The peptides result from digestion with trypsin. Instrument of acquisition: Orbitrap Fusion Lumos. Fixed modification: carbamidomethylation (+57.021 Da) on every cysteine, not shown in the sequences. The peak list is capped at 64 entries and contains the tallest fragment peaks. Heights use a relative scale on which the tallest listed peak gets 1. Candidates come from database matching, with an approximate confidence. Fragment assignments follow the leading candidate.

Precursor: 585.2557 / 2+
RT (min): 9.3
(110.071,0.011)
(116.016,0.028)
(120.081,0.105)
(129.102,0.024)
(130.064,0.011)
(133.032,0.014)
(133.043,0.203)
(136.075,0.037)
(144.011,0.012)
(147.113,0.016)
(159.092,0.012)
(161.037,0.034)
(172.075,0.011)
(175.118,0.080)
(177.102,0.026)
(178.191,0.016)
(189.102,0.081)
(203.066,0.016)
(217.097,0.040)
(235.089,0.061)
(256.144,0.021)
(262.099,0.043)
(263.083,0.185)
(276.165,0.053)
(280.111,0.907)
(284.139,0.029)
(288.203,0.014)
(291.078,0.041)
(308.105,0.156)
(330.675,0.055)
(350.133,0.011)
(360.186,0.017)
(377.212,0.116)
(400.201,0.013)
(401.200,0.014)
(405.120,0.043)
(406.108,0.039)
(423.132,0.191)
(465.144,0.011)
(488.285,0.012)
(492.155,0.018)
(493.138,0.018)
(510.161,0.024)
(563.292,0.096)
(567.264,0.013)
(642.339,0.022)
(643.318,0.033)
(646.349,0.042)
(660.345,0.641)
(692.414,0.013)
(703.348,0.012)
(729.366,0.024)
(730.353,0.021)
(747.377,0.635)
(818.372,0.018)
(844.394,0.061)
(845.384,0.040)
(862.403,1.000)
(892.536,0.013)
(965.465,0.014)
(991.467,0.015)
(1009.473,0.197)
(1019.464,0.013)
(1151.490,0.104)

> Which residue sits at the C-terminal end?
The residue is arginine (R).

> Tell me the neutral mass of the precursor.
The m/z less the proton mass (1.00728), all multiplied by 2, is 1168.497 Da.

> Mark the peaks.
[(175.118, "y1"), (276.165, "y2"), (377.212, "y3"), (563.292, "y4"), (660.345, "y5"), (330.675, "y5^2"), (747.377, "y6"), (862.403, "y7"), (1009.473, "y8"), (308.105, "b2"), (423.132, "b3"), (510.161, "b4"), (360.186, "y3-17"), (642.339, "y5-18"), (643.318, "y5-17"), (729.366, "y6-18"), (730.353, "y6-17"), (844.394, "y7-18"), (991.467, "y8-18"), (405.120, "b3-18"), (492.155, "b4-18"), (133.043, "a1"), (280.111, "a2"), (203.066, "int DS"), (256.144, "int PW-28"), (284.139, "int PW"), (350.133, "int FDS"), (120.081, "imm F"), (159.092, "imm W")]

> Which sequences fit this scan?
CFDSPWTTR (99%)

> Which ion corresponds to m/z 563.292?
Peak at m/z 563.292, assigned y4: the last 4 residues (WTTR), charge 1+.

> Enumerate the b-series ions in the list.
b2, b3 and b4.